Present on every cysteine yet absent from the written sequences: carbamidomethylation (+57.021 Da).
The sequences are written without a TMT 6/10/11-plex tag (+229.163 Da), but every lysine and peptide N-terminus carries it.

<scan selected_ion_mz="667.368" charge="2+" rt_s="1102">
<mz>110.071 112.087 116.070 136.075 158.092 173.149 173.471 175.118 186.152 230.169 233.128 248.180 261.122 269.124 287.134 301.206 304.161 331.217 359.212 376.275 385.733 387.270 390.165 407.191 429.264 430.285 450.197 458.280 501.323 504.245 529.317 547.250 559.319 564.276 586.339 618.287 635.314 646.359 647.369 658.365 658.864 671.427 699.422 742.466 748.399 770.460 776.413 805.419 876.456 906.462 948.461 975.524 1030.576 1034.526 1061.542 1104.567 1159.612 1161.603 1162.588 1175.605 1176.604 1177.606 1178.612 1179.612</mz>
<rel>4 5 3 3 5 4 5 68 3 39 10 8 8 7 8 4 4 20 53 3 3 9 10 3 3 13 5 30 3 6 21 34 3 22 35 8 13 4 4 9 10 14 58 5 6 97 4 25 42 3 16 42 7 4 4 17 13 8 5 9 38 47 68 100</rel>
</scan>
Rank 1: EVAGLAPYER
Estimated confidence: 99%
Elemental formula: C57[13C]4H97N14[15N]O18
Calculated monoisotopic mass: 1332.7241 Da
Share of listed intensity explained: 65%
Backbone bonds with an ion: 8 of 9
Protein's organism: Chaetomium thermophilum
Neutral mass: 1332.721 Da
Order not shown by the fragments: P7-Y8
Fragment matches: 175.118 (y1) | 304.161 (y2) | 564.276 (y4) | 635.314 (y5) | 748.399 (y6) | 805.419 (y7) | 876.456 (y8) | 975.524 (y9) | 359.212 (b1) | 458.280 (b2) | 529.317 (b3) | 586.339 (b4) | 699.422 (b5) | 770.460 (b6) | 1030.576 (b8) | 1159.612 (b9) | 158.092 (y1-NH3) | 287.134 (y2-NH3) | 450.197 (y3-NH3) | 547.250 (y4-NH3) | 618.287 (y5-NH3) | 331.217 (a1) | 430.285 (a2) | 501.323 (a3) | 671.427 (a5) | 742.466 (a6) | 658.365 (p-H2O 2+) | 233.128 (int PY-CO) | 261.122 (int PY) | 390.165 (int PYE) | 112.087 (Imm-R-NH3) | 136.075 (Imm-Y) | 230.169 (cleaved tag) | 658.864 (p-H2O 2+ isotope)

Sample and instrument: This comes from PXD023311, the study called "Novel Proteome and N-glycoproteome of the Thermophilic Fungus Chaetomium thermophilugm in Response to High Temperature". Source species: Thermochaetoides thermophila. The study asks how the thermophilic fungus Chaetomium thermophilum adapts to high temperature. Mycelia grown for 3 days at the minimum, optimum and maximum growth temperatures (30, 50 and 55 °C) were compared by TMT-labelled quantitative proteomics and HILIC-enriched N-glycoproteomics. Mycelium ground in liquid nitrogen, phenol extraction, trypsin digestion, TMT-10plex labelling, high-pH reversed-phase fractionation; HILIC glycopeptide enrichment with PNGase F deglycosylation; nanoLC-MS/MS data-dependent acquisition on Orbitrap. Conditions of this sample: strain: CGMCC 3.17990; material: mycelium; medium: CCM medium; time: 3 days growth; temperature: 30, 50 and 55 °C mixed in one TMT set; fraction: 11. Digestion: trypsin. Note that the data were acquired on Q Exactive Plus with HCD fragmentation.